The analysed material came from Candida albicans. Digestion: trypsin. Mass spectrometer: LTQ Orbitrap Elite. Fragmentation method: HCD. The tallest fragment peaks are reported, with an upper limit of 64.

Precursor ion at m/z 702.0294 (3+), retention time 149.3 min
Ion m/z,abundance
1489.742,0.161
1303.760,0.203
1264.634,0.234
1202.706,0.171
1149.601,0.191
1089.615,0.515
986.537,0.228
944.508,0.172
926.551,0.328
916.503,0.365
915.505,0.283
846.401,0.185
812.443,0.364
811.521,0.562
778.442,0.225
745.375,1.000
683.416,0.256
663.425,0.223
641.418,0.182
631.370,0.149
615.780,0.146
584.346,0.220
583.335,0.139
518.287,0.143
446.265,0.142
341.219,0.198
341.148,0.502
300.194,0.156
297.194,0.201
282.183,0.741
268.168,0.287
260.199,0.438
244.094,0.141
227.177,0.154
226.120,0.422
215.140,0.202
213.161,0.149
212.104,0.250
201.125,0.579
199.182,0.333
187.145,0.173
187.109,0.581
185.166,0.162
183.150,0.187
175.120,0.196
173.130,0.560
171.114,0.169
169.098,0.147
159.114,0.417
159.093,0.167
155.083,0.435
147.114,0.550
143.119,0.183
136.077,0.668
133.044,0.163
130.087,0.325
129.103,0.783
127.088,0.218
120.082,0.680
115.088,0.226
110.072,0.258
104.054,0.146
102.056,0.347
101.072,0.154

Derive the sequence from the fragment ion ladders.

The precursor sits at m/z 702.0294 with charge 3+, so the neutral mass is 2103.066 Da.

Reading the y ions from the C-terminus, with water plus a proton (19.018) as the start:
y1 147.114: +128.096 = K
y2 260.199: +113.085 = L/I
y4 518.287: +258.088 = maybe E + E
y5 631.370: +113.083 = L/I
y6 778.442: +147.072 = F
y7 915.505: +137.063 = H
y8 986.537: +71.032 = A
y9 1149.601: +163.064 = Y
y10 1264.634: +115.033 = D
y12 1489.742: +225.108 = a gap (could be P + Q, in either order)
From the last y ion to the whole peptide (MH+): 614.33 = residues not identified by this step

For the b series, read from the N-terminus and start from a proton (1.007):
b2 187.109: +186.102 = a gap (could be S + V, in either order)
b3 300.194: +113.085 = L/I

Between the cleavages of b 300.194 and y 1489.742, by the precursor mass: 315.14 = residues not identified by this step

Reading, N- to C-terminus: (186.102 Da)L(315.14 Da)(225.108 Da)DYAHFL(258.088 Da)LK (unresolved stretches are given as masses). Leu and Ile weigh the same, so both are written L.

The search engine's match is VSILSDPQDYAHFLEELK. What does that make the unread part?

The gap of 186.102 is VS, calculated 186.100.
The gap of 315.14 is LSD, calculated 315.143.
The gap of 225.108 is PQ, calculated 225.111.
The gap of 258.088 is EE, calculated 258.085.
The peptide's calculated mass is 2103.052 Da.

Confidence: near certain
What each peak is: y1 = 147.11 | y2 = 260.20 | y4 = 518.29 | y5 = 631.37 | y6 = 778.44 | y7 = 915.51 | y8 = 986.54 | y9 = 1149.60 | y10 = 1264.63 | y12 = 1489.74 | y12(2+) = 745.38 | y14(2+) = 846.40 | b2 = 187.11 | b3 = 300.19 | y1-H2O = 129.10 | y1-NH3 = 130.09 | b2-H2O = 169.10 | b3-H2O = 282.18 | a2 = 159.11 | int(DPQ) = 341.15 | imm(Q) = 101.07 | imm(E) = 102.06 | imm(H) = 110.07 | imm(F) = 120.08 | imm(Y) = 136.08